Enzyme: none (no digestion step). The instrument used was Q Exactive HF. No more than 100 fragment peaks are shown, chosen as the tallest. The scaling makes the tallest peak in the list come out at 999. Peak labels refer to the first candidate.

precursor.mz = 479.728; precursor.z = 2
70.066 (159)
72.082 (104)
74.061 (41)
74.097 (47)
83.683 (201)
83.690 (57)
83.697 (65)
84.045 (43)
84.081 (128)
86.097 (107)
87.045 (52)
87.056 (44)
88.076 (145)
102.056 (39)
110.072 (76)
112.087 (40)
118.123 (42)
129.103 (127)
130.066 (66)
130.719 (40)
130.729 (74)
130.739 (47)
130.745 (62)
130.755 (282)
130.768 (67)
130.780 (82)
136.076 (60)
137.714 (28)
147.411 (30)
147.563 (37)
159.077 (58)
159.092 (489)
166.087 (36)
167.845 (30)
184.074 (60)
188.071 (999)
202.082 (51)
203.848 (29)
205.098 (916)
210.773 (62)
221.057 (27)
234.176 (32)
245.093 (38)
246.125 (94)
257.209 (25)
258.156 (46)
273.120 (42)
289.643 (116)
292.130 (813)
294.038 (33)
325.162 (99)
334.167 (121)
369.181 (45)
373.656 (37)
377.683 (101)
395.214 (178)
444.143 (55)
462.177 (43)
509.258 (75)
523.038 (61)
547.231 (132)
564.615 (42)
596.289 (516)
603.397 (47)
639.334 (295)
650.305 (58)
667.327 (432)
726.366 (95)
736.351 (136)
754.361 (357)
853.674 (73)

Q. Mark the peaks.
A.
y1 +W: 205.10
y2 +S: 292.13
b2 +RT: 258.16
b3 +H: 395.21
b4 +N: 509.26
b5 +S: 596.29
b6 +A: 667.33
b6(2+): 334.17
b7 +S: 754.36
b7(2+): 377.68
b4-H2O(2+): 246.13
b5-H2O(2+): 289.64
b6-NH3: 650.31
b6-H2O(2+): 325.16
b7-H2O: 736.35
a6: 639.33
a7: 726.37
int(SA): 159.08
int(NS): 202.08
int(NSA): 273.12
imm T: 74.06
imm N: 87.06
imm H: 110.07
imm R-NH3: 112.09
imm W: 159.09

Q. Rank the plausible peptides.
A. RTHNSASW
P(correct): 0.99